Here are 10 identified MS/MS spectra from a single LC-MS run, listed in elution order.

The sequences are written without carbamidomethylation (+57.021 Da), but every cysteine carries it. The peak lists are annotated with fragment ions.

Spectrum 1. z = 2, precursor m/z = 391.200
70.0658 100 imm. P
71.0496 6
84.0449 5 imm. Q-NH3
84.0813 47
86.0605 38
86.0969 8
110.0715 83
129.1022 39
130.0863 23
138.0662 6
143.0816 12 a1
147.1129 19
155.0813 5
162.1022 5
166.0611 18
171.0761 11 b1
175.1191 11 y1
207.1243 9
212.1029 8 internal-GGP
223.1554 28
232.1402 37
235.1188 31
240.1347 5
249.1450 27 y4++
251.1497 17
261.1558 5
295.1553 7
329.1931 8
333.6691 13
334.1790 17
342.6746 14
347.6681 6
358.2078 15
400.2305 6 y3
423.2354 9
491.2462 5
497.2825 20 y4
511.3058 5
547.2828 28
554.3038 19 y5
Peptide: (+42.01)-QGGPQPR, probability 85%
Modified residues: acetylation on the N-terminus
Calculated mass: 780.3879 Da
Bonds covered: 5 of 6

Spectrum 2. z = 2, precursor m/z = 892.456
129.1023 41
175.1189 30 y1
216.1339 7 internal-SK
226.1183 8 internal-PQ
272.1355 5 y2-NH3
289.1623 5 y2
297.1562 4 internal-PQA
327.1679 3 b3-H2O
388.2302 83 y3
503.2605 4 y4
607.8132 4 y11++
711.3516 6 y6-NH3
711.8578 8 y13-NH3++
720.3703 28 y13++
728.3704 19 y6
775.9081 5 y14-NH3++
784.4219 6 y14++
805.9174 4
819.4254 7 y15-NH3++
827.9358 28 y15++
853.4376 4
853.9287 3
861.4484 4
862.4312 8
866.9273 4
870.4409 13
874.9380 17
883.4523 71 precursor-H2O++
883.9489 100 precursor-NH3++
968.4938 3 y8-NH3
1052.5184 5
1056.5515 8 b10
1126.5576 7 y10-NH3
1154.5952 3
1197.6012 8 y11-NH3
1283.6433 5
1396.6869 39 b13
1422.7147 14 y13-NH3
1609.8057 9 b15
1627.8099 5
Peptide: ESKPQAGTTRPQDVNR, probability 99%
Modified residues: none
Calculated mass: 1782.8973 Da
Bonds covered: 9 of 15

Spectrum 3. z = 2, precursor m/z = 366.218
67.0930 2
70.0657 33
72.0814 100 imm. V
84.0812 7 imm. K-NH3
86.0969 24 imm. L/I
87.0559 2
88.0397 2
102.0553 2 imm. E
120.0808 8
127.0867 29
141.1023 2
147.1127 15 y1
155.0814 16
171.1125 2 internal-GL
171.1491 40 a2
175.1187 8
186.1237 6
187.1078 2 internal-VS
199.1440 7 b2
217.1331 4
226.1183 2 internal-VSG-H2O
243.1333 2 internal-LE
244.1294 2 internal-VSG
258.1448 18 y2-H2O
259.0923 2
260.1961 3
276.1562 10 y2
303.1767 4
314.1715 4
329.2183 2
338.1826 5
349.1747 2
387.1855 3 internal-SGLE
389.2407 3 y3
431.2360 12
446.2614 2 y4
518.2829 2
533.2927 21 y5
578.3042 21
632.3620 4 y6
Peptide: VVSGLEK, probability 99%
Modified residues: none
Calculated mass: 730.4225 Da
Bonds covered: 6 of 6

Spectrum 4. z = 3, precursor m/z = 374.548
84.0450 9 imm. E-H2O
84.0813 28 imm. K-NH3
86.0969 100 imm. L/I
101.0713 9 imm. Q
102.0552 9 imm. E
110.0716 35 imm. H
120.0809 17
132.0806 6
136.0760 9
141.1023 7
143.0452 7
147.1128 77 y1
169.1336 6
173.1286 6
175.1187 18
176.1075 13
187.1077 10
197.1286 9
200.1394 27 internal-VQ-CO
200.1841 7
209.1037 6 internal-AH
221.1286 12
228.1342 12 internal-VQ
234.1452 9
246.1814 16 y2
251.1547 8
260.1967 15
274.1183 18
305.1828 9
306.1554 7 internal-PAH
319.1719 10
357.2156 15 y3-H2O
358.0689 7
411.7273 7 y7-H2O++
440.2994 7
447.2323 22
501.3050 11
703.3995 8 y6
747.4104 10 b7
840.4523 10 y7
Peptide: LPAHTVQEVK, probability 99%
Modified residues: none
Calculated mass: 1120.6241 Da
Bonds covered: 5 of 9

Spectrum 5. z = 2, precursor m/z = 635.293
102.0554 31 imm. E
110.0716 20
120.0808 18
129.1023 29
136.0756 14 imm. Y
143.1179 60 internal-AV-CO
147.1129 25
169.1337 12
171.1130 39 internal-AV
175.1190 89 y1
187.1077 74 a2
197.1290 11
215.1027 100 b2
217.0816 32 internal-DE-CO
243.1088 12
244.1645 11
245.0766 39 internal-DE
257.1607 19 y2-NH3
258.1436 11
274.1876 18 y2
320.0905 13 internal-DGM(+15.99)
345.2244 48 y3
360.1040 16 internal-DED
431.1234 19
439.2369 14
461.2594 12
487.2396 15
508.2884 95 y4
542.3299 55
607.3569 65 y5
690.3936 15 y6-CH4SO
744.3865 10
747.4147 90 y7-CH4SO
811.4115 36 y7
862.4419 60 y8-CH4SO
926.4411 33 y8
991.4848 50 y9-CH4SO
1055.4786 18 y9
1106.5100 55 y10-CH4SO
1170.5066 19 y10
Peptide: VDEDGM(+15.99)VYAVR, probability 99%
Modified residues: oxidation on M6
Calculated mass: 1268.5707 Da
Bonds covered: 9 of 10

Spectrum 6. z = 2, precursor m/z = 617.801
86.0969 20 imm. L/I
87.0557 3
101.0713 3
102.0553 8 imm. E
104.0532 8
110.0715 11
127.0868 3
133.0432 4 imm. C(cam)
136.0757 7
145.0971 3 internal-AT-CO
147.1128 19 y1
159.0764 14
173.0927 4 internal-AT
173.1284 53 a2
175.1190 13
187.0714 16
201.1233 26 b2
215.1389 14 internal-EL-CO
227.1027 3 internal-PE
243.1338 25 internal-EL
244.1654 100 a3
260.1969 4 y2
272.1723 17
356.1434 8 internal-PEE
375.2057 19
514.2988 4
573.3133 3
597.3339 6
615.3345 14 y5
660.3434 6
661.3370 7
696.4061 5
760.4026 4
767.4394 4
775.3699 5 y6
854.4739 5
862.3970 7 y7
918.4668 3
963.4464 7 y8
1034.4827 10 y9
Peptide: SLATSCPEELK, probability 99%
Modified residues: only the fixed ones
Calculated mass: 1233.5911 Da
Bonds covered: 7 of 10

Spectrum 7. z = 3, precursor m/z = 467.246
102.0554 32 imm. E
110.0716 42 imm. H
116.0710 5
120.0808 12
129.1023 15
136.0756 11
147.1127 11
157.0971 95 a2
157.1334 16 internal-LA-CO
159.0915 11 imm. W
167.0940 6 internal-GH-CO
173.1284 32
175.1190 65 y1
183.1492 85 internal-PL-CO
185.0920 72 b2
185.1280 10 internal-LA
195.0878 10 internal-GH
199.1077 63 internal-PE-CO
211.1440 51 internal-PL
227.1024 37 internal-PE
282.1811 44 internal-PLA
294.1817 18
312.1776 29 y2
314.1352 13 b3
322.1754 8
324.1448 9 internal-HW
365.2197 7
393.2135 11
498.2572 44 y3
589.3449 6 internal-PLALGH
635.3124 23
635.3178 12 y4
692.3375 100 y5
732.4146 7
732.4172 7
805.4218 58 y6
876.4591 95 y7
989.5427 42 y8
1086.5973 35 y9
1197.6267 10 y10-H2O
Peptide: SPEPLALGHWHR, probability 99%
Modified residues: none
Calculated mass: 1398.7157 Da
Bonds covered: 10 of 11

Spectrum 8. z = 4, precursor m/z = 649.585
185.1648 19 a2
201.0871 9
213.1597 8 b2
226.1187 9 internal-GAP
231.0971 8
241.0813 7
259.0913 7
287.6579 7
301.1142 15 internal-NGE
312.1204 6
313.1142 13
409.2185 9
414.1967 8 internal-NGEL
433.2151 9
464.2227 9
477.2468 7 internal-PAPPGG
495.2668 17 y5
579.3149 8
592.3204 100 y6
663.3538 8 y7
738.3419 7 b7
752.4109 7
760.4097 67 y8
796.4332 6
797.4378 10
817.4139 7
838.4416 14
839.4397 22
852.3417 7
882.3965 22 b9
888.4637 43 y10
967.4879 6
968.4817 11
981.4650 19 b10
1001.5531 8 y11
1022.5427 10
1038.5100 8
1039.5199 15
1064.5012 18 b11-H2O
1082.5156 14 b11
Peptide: LVSDHADSGVTVNGELIGAPAPPGGHK, probability 90%
Modified residues: none
Calculated mass: 2594.3089 Da
Bonds covered: 11 of 26

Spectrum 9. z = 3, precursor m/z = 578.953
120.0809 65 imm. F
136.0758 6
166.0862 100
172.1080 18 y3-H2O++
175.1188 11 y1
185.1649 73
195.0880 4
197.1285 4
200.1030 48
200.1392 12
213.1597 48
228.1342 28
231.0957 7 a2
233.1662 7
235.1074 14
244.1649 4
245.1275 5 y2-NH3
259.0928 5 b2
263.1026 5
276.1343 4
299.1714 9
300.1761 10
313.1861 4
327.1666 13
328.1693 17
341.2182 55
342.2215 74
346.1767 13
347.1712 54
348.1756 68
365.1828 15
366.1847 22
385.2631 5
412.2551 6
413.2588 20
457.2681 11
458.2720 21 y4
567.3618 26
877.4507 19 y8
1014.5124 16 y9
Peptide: EELFTTHGTNFPVSR, probability 90%
Modified residues: none
Calculated mass: 1733.8373 Da
Bonds covered: 5 of 14

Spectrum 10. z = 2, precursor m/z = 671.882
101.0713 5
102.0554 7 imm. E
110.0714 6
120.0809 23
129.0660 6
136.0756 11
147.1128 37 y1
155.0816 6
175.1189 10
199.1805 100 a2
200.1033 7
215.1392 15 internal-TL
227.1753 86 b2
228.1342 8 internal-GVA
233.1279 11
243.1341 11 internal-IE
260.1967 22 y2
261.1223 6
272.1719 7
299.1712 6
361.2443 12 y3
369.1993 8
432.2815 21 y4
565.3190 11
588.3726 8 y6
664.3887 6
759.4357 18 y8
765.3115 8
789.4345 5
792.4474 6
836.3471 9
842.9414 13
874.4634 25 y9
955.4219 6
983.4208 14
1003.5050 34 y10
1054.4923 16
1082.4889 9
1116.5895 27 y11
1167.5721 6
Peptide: ILIEDGNGVATLK, probability 99%
Modified residues: none
Calculated mass: 1341.7504 Da
Bonds covered: 9 of 12

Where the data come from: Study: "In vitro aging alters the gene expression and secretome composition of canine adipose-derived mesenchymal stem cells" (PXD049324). The sample was sourced from Canis lupus familiaris. The sample: strain: adipose-derived mesenchymal stem cells; material: secretome (conditioned culture medium); health: healthy donor; medium: serum-free DMEM low glucose, 48 h; extract: TCA/deoxycholate protein precipitation, trypsin digest. Proteolysis was carried out with trypsin. The mass spectrometer used for acquisition was Q Exactive Plus.